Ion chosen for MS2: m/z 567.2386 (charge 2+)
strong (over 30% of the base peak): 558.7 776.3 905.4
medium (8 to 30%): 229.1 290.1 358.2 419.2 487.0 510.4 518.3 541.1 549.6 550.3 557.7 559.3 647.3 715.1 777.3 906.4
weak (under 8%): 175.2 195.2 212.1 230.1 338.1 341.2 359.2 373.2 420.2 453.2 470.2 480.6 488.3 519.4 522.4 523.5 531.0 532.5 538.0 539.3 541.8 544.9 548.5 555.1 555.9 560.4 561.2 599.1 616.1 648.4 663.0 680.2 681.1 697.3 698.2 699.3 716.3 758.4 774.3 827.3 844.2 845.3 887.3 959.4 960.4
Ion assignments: 175.2 y1; 290.1 y2; 419.2 y3; 518.3 y4; 647.3 y5; 776.3 y6; 905.4 y7; 510.4 y8 2+; 229.1 b2; 358.2 b3; 487.0 b4; 616.1 b5; 715.1 b6; 844.2 b7; 959.4 b8; 887.3 y7-H2O; 212.1 b2-NH3; 341.2 b3-NH3; 470.2 b4-NH3; 599.1 b5-NH3; 697.3 b6-H2O; 698.2 b6-NH3; 827.3 b7-NH3; 359.2 b3 iso1; 420.2 y3 iso1; 519.4 y4 iso1; 648.4 y5 iso1; 699.3 b6-NH3 iso1; 716.3 b6 iso1; 777.3 y6 iso1; 845.3 b7 iso1; 906.4 y7 iso1
Best candidate: NNEEEVEDR
Match confidence: 99%
Mods: none | Calculated monoisotopic mass: 1132.4633 Da | Precursor mass error: -0.5 ppm | Matched intensity: 54% | Bonds covered: 8 of 8 | Protein match: Phosphoglucomutase (SAMN02745229_04039, A0A1M6G7G0) | Protein positions: 30-38 | Species: Butyrivibrio fibrisolvens | Residues the ladder does not order: none

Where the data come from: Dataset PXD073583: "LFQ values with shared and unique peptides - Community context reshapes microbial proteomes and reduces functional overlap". Protein cleavage by trypsin. Fragmentation was done with CID. Low-resolution MS/MS; allow 0.5 m/z on fragment masses.